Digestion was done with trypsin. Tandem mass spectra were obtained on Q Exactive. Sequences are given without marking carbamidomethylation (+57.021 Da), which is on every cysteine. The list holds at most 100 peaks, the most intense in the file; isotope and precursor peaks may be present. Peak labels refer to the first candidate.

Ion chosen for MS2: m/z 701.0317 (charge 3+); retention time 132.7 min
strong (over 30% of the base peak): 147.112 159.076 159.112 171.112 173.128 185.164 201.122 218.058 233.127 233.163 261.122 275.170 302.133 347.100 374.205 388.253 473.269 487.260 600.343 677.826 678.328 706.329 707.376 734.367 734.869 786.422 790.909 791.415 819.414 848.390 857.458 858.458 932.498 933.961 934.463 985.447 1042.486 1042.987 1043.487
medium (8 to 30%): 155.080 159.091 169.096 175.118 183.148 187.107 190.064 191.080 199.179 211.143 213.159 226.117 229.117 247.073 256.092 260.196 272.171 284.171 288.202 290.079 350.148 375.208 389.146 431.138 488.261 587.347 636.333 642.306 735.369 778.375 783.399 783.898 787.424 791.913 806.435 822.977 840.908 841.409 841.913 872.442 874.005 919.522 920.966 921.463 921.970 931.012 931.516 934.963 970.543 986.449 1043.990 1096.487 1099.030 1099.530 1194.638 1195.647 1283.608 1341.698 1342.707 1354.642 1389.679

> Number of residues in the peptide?
The peptide is 19 residues long.

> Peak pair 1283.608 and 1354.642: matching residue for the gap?
Observed 71.034, residue mass 71.037, matched to alanine (A).

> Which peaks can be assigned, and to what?
y1+ 147.112, y3+ 275.170, y4+ 388.253, y8+ 848.390, y9+ 985.447, y12+ 1283.608, y12++ 642.306, y13+ 1354.642, y13++ 677.826, y14++ 734.367, y15++ 790.909, y16++ 872.442, y17++ 920.966, y2-NH3+ 201.122, b17-NH3++ 933.961, a2+ 233.163, int. IPY 374.205, int. IPY isotope 375.208, y13++ isotope 678.328, y14++ isotope 734.869, y14++ 2nd isotope 735.369, y15++ isotope 791.415, y15++ 2nd isotope 791.913, y17++ isotope 921.463, y17++ 2nd isotope 921.970, b17-NH3++ isotope 934.463, b17-NH3++ 2nd isotope 934.963, y9+ isotope 986.449

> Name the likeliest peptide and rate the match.
1. FIPYLIAGIQHGCQDIGAK (prob. 0.99)
Looks chimeric with: VADDEALNEDVLLSMGFHK [z=3] - b2+ 171.112, y2+ 284.171, y4+ 488.261, y6+ 706.329, y7+ 819.414, y8+ 932.498, y12+ 1389.679